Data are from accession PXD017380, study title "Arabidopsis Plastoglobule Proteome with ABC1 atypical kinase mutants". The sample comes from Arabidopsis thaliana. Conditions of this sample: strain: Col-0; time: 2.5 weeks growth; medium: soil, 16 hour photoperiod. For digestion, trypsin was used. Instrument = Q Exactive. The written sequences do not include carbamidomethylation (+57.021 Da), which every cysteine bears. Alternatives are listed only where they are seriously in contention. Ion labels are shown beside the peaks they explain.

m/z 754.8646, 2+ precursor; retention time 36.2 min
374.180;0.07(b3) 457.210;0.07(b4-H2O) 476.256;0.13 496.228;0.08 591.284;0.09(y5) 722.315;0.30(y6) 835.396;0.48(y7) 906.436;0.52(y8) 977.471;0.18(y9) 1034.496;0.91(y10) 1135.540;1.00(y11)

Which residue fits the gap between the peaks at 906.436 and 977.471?
The residue mass of alanine (A) is 71.037, which matches the gap of 71.035.

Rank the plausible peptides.
EMLTGAALMDEATR
Conf.: high, 99%